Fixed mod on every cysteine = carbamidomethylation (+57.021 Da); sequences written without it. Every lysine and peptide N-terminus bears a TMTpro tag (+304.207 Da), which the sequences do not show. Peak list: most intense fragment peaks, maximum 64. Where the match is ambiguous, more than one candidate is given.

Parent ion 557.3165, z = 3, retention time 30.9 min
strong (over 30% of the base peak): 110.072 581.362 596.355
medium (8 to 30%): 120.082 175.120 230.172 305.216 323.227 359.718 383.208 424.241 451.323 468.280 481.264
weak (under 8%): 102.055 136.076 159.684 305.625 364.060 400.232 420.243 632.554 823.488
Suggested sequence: YLHENLPVPQR
Reliability: 0.99
Next best: nothing close
Modifications: only the fixed ones; Formula: C70[13C]7H121N19[15N]2O20; Calculated mass: 1668.9272 Da; Precursor mass error: +0.3 ppm; Intensity explained: 76%; Bond coverage: 8 of 10; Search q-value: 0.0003; Species: Mus musculus; Measured neutral mass: 1668.928 Da
Fragment assignments:
175.120: y1+
400.232: y3+
596.355: y5+
823.488: y7+
468.280: b1+
581.362: b2+
359.718: b3++
424.241: b4++
481.264: b5++
383.208: y3-NH3+
102.055: imm. E
110.072: imm. H
136.076: imm. Y
305.216: whole tag

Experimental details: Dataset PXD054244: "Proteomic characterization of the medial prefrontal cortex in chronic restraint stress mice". Taxon: Mus musculus. Conditions of this sample: material: medial prefrontal cortex. Digestion: trypsin. Data were collected on Orbitrap Fusion Lumos.